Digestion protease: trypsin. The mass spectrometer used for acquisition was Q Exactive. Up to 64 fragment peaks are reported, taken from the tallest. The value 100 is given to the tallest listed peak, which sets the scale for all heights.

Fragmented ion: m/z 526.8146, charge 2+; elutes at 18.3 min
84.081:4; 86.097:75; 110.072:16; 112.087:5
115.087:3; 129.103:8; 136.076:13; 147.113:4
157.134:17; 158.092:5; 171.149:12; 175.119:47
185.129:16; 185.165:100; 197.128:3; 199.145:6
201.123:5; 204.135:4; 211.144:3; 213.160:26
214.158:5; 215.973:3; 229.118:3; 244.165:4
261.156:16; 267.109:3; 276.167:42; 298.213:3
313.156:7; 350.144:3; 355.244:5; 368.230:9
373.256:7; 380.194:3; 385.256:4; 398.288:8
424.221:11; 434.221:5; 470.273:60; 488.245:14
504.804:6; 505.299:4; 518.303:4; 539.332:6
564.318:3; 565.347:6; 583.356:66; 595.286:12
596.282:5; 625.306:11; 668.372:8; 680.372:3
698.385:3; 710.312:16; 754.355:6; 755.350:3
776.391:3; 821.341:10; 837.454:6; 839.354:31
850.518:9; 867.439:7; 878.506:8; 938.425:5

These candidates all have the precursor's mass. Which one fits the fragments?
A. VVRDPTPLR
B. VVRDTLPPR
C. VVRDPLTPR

Answer: A, VVRDPTPLR. For the b and y ions, the match counts are 9 for A, 7 for B and 7 for C.

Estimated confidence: near certain, 99%
Peak identities:
immonium L/I: 86.10
y5: 583.36
b4: 470.27
y1: 175.12
a2: 171.15
y3-NH3: 368.23
a8: 850.52
b6: 668.37
b8: 878.51
y5-H2O: 565.35
b2: 199.15
y7-NH3: 837.45
immonium R-NH3: 112.09
b3: 355.24
y1-NH3: 158.09
y3: 385.26
precursor-NH3^2: 518.30
y6: 698.39
y6-H2O: 680.37
Further peaks fit a co-eluting peptide: LVEDGNYGGK (2+), giving y1 147.11, y2 204.14, b2 213.16, y3 261.16, y4 424.22, y6 595.29, y7 710.31, y8 839.35, y9 938.43